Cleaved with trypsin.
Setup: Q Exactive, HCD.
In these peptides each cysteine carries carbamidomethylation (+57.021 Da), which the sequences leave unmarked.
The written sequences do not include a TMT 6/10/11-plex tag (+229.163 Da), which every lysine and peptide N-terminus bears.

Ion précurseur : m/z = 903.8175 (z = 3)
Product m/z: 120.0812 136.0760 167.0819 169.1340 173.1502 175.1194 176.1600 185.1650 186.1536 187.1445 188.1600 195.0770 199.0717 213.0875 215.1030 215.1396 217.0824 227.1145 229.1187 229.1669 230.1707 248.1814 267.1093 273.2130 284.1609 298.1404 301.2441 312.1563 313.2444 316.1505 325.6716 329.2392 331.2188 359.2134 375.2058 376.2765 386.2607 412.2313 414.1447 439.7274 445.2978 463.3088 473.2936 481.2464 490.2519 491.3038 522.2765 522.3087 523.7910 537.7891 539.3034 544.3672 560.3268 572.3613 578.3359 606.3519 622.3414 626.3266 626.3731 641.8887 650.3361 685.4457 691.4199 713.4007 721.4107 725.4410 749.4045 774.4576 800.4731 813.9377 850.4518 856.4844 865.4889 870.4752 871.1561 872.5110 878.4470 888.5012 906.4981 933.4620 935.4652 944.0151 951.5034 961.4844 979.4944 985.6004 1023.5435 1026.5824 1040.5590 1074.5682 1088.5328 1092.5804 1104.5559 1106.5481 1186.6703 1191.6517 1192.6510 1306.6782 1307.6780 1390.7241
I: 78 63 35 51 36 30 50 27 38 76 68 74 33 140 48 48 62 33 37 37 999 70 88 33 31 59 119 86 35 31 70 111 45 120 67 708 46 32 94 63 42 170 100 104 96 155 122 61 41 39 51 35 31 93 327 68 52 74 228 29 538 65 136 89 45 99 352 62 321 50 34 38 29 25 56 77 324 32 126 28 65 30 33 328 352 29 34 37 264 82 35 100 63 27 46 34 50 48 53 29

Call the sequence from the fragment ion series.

A neutral mass of 2708.431 Da follows from the precursor at m/z 903.8175 with charge 3+.

The y ions, taken from the C-terminus, build up from water plus a proton (19.018):
y1 376.2765: +357.2587 = K(+229.16)
y2 463.3088: +87.0323 = S
y3 626.3731: +163.0643 = Y
y4 725.4410: +99.0679 = V
y5 872.5110: +147.0700 = F
y6 985.6004: +113.0894 = L/I
y8 1186.6703: +201.0699 = a gap that fits N + S (order open)
The gap from the last y ion to the whole peptide (MH+) is 1522.77, which corresponds to a stretch of undetermined residues

Here is the b series, read from the N-terminus and starting from a proton (1.007):
b1 329.2392: +328.2319 = V with the terminal +229.16
b2 386.2607: +57.0215 = G
b3 473.2936: +87.0329 = S
b4 572.3613: +99.0677 = V
b5 685.4457: +113.0844 = L/I
b6 800.4731: +115.0274 = D

b 800.4731 plus y 1186.6703 differs from the neutral mass plus two protons by 723.30 = a stretch of undetermined residues

So far the sequence reads VGSVLD{723.30}{201.0699}LFVYSK, with masses in place of the unread parts. L stands for leucine or isoleucine, which have the same mass.

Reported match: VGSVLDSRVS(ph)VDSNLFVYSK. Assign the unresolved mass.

Gap 723.30 -> SRVS(ph)VD (723.295)
Gap 201.0699 -> SN (201.075)
The whole peptide comes to 2708.419 Da, against 2708.431 measured.

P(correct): 85%
Other possibilities: VGSVLDS(ph)RVSVDSNLFVYSK, probability 10%
Explained peaks for the leading candidate:
- 230.1707: whole tag
- 376.2765: y1
- 800.4731: b6
- 626.3731: y3
- 463.3088: y2
- 906.4981: y14-H3PO4++
- 301.2441: a1
- 329.2392: b1
- 473.2936: b3
- 725.4410: y4
- 572.3613: b4
- 713.4007: b12-H3PO4++
- 120.0812: imm. F
- 872.5110: y5
- 606.3519: b10-H3PO4++
- 375.2058: NLF internal
- 685.4457: b5
- 136.0760: imm. Y
- 522.3087: b8++
- 298.1404: LDS-H2O internal
- 871.1561: precursor-H3PO4+++
- 813.9377: b14-H3PO4++
- 1186.6703: y8
- 386.2607: b2
- 445.2978: a3
- 1026.5824: b8-NH3
- 544.3672: a4
- 316.1505: LDS internal
- 944.0151: b16-H3PO4++
- 985.6004: y6
- 1390.7241: b11-H2O
- 870.4752: b15-H3PO4++